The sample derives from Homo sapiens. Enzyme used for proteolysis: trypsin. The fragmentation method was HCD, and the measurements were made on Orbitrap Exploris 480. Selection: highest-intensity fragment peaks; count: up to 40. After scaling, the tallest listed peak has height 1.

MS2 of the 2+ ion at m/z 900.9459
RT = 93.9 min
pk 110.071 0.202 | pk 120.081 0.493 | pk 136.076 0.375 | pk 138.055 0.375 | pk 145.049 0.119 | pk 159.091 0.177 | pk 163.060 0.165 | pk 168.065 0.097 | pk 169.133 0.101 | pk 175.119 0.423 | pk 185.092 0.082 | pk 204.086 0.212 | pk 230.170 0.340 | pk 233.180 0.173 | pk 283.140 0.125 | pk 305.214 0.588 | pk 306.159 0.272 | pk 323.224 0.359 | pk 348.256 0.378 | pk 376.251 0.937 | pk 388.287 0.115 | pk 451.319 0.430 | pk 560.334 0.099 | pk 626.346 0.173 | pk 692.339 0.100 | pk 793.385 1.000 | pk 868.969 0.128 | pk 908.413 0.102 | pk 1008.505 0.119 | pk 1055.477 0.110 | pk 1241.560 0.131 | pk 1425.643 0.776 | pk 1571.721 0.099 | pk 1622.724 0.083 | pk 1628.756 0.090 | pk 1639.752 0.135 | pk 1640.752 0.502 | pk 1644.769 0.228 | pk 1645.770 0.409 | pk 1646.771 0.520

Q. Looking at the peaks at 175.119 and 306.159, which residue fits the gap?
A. The difference is 131.040, which corresponds to methionine (M), residue mass 131.040.

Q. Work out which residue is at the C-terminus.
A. It is arginine (R).

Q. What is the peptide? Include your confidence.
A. {"(tmtpro)-APSWFDTGLSEMR": "99%"}

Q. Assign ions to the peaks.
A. 793.385 (y7); 376.251 (b1); 1425.643 (y12); 305.214 (intact tag); 120.081 (imm(F)); 175.119 (y1); 348.256 (a1); 306.159 (y2); 159.091 (imm(W)); 1241.560 (y10); 1008.505 (b6); 1055.477 (y9); 908.413 (y8); 692.339 (y6); 560.334 (b3); 185.092 (int PS)

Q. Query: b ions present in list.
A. b1, b3 and b6.

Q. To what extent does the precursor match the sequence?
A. Since the calculated m/z is 900.9491, the error works out to -3.6 ppm.

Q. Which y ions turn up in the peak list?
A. y1, y2, y6, y7, y8, y9, y10 and y12.